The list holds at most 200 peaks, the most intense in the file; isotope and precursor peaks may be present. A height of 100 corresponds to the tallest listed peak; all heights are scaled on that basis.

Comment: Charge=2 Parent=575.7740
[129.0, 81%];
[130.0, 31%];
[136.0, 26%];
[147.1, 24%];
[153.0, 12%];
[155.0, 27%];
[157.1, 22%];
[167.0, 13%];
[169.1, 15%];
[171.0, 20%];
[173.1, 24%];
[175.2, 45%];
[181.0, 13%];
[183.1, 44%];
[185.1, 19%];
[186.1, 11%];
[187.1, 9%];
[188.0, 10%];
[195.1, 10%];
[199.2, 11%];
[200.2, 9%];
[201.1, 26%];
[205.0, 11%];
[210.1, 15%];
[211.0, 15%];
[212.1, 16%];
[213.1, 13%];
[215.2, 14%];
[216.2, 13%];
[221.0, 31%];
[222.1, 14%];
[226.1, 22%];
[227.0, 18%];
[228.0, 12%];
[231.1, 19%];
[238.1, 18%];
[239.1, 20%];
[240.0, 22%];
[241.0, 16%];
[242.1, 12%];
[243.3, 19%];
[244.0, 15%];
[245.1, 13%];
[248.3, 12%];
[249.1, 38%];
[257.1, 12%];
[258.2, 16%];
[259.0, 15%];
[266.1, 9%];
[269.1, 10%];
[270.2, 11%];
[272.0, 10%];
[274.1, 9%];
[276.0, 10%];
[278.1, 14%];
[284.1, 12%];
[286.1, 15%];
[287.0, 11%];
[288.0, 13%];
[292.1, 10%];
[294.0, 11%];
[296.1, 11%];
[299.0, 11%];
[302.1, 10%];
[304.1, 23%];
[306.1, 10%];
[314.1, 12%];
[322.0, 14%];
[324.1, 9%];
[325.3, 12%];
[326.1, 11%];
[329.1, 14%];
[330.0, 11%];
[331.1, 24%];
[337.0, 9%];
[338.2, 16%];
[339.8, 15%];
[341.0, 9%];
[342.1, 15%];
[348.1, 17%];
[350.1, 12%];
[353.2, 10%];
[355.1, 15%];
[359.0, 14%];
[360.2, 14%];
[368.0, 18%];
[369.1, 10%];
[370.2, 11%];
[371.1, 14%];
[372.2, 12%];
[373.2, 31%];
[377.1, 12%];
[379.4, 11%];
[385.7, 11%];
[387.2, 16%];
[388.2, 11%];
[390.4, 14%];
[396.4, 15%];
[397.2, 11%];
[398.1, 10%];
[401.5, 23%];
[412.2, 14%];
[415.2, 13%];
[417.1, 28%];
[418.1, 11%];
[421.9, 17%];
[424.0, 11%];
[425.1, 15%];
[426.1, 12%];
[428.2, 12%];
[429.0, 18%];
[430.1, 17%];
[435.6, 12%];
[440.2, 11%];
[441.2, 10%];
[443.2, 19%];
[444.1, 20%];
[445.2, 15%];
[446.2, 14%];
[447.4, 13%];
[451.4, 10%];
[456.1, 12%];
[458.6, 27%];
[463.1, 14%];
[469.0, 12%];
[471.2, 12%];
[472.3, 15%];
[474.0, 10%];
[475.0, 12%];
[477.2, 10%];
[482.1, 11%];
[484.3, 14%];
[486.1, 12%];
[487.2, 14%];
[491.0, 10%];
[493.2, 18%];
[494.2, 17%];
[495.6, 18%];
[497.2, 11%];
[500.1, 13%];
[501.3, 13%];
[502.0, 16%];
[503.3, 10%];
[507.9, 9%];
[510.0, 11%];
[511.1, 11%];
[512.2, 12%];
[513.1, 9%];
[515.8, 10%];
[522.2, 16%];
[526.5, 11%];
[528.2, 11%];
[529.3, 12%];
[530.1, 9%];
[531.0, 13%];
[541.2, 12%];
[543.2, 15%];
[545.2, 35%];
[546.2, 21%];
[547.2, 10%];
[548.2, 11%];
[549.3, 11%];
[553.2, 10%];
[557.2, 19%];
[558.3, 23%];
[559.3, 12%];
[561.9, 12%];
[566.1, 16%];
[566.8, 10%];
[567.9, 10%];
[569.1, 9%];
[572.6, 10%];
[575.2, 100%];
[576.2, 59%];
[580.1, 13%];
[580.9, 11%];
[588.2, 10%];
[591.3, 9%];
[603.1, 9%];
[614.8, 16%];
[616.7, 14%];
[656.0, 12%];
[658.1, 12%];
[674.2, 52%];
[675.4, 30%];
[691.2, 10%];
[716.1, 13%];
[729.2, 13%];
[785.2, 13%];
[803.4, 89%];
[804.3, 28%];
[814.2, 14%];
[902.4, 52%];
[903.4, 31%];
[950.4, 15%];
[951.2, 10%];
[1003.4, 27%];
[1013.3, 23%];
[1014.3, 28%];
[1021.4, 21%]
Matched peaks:
175.2 → y1
304.1 → y2
417.1 → y3
418.1 → y3 iso1
566.8 → p-H2O^2
804.3 → y6
1003.4 → y8
Sequences that fit: {"M(+15.99)AKEEELER": "99%"}
Chemical formula: C46H79N13O19S; Matched intensity: 5%; Stretches of unproven order: A2-K3

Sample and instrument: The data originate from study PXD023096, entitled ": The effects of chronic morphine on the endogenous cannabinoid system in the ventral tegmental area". The origin of the sample is Rattus norvegicus. Sample details: strain: Sprague Dawley; material: ventral tegmental area tissue; extract: RIPA lysate, SDS-PAGE in-gel trypsin digest. Mass spectrometer: Orbitrap Fusion Lumos. Fragment masses are of low resolution, good to about 0.5 m/z.